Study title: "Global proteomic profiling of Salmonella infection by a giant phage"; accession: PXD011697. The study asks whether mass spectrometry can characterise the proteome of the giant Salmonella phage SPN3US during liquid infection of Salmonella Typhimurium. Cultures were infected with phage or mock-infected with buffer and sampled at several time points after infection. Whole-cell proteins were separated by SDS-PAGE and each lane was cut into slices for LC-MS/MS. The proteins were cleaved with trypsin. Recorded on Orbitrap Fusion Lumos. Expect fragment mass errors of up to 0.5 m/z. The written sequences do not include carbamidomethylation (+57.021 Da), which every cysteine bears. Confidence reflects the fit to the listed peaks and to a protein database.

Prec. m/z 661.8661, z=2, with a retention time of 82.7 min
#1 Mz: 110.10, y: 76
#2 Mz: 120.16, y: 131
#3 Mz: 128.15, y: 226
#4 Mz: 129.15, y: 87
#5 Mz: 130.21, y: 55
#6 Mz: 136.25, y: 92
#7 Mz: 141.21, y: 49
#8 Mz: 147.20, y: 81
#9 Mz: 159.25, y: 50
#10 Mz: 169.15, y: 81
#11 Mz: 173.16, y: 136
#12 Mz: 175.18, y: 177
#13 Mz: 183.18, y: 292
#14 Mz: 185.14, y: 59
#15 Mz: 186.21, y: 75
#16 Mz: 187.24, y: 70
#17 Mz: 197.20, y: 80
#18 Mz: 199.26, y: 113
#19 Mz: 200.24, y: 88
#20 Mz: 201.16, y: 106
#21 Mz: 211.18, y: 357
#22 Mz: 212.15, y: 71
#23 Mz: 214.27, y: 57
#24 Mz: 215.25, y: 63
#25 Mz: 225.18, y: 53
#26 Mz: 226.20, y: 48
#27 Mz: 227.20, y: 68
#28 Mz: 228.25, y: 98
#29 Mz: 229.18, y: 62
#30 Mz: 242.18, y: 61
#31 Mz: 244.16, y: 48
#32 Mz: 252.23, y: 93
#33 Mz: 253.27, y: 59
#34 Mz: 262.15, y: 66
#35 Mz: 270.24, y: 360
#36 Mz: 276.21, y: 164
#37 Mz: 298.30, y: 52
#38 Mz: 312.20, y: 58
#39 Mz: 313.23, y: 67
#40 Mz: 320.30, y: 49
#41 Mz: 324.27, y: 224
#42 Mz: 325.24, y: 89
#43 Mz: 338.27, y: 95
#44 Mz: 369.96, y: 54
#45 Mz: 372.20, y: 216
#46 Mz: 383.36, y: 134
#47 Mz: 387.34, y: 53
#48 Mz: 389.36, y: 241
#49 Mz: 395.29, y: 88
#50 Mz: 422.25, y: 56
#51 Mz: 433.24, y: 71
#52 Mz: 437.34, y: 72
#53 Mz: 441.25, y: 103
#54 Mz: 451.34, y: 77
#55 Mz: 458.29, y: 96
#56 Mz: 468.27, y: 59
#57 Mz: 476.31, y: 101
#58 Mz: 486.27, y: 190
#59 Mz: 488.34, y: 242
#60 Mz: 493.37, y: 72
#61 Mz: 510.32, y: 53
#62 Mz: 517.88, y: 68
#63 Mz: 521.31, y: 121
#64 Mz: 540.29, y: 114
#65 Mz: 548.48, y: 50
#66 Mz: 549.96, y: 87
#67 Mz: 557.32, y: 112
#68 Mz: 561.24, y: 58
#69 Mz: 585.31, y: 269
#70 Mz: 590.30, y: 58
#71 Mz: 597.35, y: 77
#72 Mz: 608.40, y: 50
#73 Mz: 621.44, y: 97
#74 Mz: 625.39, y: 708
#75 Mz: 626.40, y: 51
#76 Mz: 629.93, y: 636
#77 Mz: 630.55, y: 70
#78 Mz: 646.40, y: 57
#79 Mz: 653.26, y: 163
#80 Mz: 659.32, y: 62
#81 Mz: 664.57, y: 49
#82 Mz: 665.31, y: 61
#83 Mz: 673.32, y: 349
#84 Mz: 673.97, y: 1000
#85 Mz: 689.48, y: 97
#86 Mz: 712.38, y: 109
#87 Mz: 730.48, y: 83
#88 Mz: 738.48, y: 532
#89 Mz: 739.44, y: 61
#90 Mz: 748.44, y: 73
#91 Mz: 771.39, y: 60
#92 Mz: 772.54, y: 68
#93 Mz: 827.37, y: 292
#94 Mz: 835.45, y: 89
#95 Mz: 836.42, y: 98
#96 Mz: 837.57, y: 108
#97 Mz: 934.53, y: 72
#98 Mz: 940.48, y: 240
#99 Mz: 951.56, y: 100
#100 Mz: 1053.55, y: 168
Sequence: (pyro)-QLM(ox)NVLHVITR (confident)
Modifications: cyclisation to pyroglutamate on the N-terminus and oxidation on M3; Calculated mass: 1321.7176 Da; Precursor error: +0.0 ppm; Precursor neutral mass: 1321.718 Da; Residues whose order the peaks leave open: Q1-L2
Marked peaks:
110.10  H immonium
175.18  y1+
197.20  a2+
225.18  b2+
276.21  y2+
313.23  y5++
372.20  b3+
389.36  y3+
458.29  a4+
468.27  b4-H2O+
476.31  y8++
486.27  b4+
488.34  y4+
549.96  y9++
557.32  a5+
585.31  b5+
608.40  y5-NH3+
625.39  y5+
626.40  y5+ iso1
738.48  y6+
739.44  y6+ iso1
835.45  b7+
837.57  y7+
934.53  b8+
951.56  y8+